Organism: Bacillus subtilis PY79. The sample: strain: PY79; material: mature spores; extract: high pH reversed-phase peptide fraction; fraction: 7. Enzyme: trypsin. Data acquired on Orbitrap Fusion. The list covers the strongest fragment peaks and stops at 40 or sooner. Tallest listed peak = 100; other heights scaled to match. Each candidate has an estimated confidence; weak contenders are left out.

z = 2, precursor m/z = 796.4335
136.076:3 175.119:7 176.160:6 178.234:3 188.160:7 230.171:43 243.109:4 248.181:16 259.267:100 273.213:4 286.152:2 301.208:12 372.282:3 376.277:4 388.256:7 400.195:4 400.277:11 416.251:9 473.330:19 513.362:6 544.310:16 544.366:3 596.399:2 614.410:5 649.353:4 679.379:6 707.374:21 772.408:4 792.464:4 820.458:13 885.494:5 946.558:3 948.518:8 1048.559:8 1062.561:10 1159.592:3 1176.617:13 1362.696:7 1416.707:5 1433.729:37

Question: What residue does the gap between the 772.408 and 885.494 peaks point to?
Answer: The residue mass of leucine or isoleucine (L/I) is 113.084, which matches the gap of 113.086.

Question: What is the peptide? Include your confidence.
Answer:
1) [+229.1629]-WQYIQNLNQR, secure, 99%

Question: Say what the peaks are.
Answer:
136.076 → imm(Y)
175.119 → y1
230.171 → cleaved tag
286.152 → y2-NH3
388.256 → a1
400.195 → y3-NH3
416.251 → b1
544.310 → b2
679.379 → a3
707.374 → b3
772.408 → y6
792.464 → a4
820.458 → b4
885.494 → y7
948.518 → b5
1048.559 → y8
1062.561 → b6
1159.592 → y9-NH3
1176.617 → y9

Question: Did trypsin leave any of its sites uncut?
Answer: None present.